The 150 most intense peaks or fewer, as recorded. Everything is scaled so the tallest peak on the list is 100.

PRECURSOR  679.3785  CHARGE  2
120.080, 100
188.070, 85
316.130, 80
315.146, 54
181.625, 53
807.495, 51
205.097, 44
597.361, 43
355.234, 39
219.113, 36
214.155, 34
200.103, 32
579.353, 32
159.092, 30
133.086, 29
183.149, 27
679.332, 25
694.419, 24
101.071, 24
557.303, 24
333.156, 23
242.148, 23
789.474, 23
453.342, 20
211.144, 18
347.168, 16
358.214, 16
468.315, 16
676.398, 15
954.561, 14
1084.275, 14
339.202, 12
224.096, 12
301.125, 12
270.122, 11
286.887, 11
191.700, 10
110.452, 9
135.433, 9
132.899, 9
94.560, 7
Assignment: QILIEPIFAQW (prob. 0.99)
Molecular formula: C67H100N14O16
Mass error: -1.3 ppm
Explained intensity: 72%
Backbone bonds with an ion: 9 of 10
Specificity: one end was not made by the enzyme
Order not fixed by the main ion series: Q1-I2
Matched peaks:
101.071  a(1)
120.080  immonium F
159.092  immonium W
183.149  internal PI-CO
200.103  internal AQ
205.097  y(1)
211.144  internal PI
214.155  a(2)
219.113  internal FA
242.148  b(2)
315.146  y(2)-H2O
316.130  y(2)-NH3
333.156  y(2)
347.168  internal FAQ
355.234  b(3)
358.214  internal PIF
468.315  b(4)
557.303  internal PIFAQ
579.353  b(5)-H2O
597.361  b(5)
676.398  b(6)-H2O
694.419  b(6)
789.474  b(7)-H2O
807.495  b(7)
954.561  b(8)

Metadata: Organism: Arabidopsis thaliana. Experimental condition: genotype: DCS2 overexpression (YFP tag); treatment: immunoprecipitation bait DCS2 (YFP tag). The protein sample was treated with trypsin for digestion. Fragmentation: HCD; instrument: Orbitrap Fusion.